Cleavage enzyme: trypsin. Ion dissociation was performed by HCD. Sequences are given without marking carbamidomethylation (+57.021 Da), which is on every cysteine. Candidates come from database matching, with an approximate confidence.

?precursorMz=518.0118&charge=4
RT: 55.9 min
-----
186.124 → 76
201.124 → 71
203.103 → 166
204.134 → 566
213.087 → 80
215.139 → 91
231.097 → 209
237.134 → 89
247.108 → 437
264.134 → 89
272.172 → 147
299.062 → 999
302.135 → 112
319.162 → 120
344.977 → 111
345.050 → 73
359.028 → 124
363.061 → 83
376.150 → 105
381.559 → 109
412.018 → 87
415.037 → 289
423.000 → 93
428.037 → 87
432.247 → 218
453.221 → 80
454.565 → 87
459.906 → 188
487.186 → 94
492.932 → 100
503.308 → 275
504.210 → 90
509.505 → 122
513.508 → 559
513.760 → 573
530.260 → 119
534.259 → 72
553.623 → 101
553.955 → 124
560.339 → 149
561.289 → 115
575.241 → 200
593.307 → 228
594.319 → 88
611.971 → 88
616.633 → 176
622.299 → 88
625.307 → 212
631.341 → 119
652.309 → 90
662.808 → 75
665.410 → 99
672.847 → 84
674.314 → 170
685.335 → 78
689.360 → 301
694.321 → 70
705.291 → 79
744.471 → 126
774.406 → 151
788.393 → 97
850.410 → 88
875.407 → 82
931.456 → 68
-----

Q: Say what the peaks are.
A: 186.124 y2-H2O, 203.103 int TE-CO, 204.134 y2, 213.087 int TE-H2O, 231.097 int TE, 264.134 a2, 302.135 y3-NH3, 319.162 y3, 376.150 b3-NH3, 432.247 y4, 459.906 y12(3+), 492.932 y13(3+), 504.210 b4-H2O, 513.508 parent-H2O(4+), 513.760 parent-NH3(4+), 560.339 y5, 575.241 b5-H2O, 593.307 y16(3+), 625.307 y11(2+), 674.314 b6-H2O, 689.360 y12(2+), 744.471 y7, 774.406 y14(2+)

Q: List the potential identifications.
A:
  QYTEAVKDCTEALKLDGK (prob. 99%)